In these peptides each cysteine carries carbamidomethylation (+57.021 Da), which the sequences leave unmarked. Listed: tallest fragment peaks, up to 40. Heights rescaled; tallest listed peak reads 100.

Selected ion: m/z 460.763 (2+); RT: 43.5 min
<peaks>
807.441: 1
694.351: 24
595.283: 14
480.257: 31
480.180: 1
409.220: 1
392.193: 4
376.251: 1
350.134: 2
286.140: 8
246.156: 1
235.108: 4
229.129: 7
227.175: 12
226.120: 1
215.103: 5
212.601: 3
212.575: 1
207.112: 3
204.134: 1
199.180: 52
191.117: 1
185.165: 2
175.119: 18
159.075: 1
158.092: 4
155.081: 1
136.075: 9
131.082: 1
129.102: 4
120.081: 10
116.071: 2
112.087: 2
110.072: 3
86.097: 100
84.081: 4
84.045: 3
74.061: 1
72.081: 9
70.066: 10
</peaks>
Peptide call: LIVDAYAR (firm, 99%)
Modified residues: none
Calculated mass: 919.5127 Da
Share of listed intensity explained: 86%
Bond coverage: 7 of 7
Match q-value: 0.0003
Observed mass: 919.511 Da
Ions assigned:
175.119 y1
246.156 y2
409.220 y3
480.257 y4
595.283 y5
694.351 y6
807.441 y7
227.175 b2
158.092 y1-NH3
229.129 y2-NH3
392.193 y3-NH3
199.180 a2
207.112 internal-AY-CO
215.103 internal-VD
235.108 internal-AY
286.140 internal-VDA
350.134 internal-DAY
72.081 imm(V)
86.097 imm(L/I)
112.087 imm(R-NH3)
136.075 imm(Y)

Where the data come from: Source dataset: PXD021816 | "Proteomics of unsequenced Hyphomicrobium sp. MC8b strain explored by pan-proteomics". Sample organism: Hyphomicrobium sp. MC8b. Experimental condition: strain: MC8b; material: cells; medium: mineral minimal medium; time: exponential phase; genome: PRJEB40967. enzyme=trypsin. The data come from Q Exactive HF.